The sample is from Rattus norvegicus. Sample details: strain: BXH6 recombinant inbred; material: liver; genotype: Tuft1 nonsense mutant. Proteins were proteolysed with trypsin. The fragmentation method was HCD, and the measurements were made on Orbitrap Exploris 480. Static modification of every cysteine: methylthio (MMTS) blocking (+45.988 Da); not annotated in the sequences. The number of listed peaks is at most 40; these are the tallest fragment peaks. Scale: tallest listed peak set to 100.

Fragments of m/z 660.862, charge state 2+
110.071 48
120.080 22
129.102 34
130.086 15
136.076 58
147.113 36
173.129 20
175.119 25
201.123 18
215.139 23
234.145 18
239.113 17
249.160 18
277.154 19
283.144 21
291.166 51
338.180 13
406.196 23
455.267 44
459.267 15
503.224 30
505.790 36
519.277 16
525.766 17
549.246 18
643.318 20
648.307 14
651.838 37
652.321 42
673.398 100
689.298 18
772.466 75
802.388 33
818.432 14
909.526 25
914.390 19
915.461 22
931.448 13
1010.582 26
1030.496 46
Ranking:
1. FYTHVTIVGQR: 99%
Molecular formula: C61H93N17O16
Share of listed intensity explained: 53%
Cleavages seen: 6 of 10
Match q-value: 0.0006
From protein: Solute carrier family 43, member 1 (Slc43a1, A0A8I6A4J7)
Position in protein: 292-302
Organism: Rattus norvegicus
Precursor neutral mass: 1319.709 Da
Order not shown by the fragments: F1-Y2, T6-I7, V8-Q10
Labelled peaks:
y1 +R 175.119
y4 +VGQ 459.267
y6 +TI 673.398
y7 +V 772.466
y8 +H 909.526
y8++ 455.267
y9 +T 1010.582
y9++ 505.790
b4 549.246
b5 +V 648.307
a2 283.144
VT-CO internal 173.129
VT internal 201.123
TI internal 215.139
TH internal 239.113
THV internal 338.180
Imm-H 110.071
Imm-F 120.080
Imm-Y 136.076